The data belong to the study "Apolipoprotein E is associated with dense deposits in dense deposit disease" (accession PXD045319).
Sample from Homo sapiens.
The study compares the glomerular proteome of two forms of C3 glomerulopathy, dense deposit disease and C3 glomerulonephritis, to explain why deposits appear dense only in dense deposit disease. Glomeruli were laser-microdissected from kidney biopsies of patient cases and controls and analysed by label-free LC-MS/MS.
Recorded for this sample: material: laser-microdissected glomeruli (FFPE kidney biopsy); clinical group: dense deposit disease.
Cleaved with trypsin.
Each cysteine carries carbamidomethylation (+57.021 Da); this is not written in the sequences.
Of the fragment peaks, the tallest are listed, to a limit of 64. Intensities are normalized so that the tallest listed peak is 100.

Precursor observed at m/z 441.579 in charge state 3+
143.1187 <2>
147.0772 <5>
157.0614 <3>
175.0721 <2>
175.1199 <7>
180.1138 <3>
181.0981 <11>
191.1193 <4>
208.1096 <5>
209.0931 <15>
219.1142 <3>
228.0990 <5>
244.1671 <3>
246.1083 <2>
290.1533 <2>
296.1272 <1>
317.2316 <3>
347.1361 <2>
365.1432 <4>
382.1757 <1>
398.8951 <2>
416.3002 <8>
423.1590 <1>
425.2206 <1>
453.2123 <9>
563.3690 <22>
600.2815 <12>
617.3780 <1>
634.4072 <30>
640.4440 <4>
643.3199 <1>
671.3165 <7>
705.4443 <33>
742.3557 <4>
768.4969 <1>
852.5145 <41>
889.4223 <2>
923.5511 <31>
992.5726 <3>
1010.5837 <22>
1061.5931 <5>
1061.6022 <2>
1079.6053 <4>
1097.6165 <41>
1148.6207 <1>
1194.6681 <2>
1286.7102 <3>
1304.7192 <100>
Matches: {"QPSSAFAAFVK[+14.0157]R": 0.90}
Calculated mass: 1321.7143 Da
Intensity explained: 70%
Bond coverage: 11 of 11
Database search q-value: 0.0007
Protein's organism: Homo sapiens
Neutral mass: 1321.715 Da
Annotation:
| m/z | ion |
|---|---|
| 175.1199 | y1 |
| 317.2316 | y2 |
| 416.3002 | y3 |
| 563.3690 | y4 |
| 634.4072 | y5 |
| 705.4443 | y6 |
| 852.5145 | y7 |
| 923.5511 | y8 |
| 1010.5837 | y9 |
| 1097.6165 | y10 |
| 1194.6681 | y11 |
| 398.8951 | y11³⁺ |
| 1148.6207 | b11 |
| 617.3780 | y5-NH3 |
| 992.5726 | y9-H2O |
| 1079.6053 | y10-H2O |
| 208.1096 | b2-H2O |
| 209.0931 | b2-NH3 |
| 296.1272 | b3-NH3 |
| 382.1757 | b4-H2O |
| 453.2123 | b5-H2O |
| 600.2815 | b6-H2O |
| 671.3165 | b7-H2O |
| 742.3557 | b8-H2O |
| 889.4223 | b9-H2O |
| 147.0772 | int(SS-CO) |
| 157.0614 | int(SS-H2O) |
| 175.0721 | int(SS) |
| 191.1193 | int(AF-CO) |
| 219.1142 | int(AF) |
| 228.0990 | int(SSA-H2O) |
| 246.1083 | int(SSA) |
| 290.1533 | int(AFA) |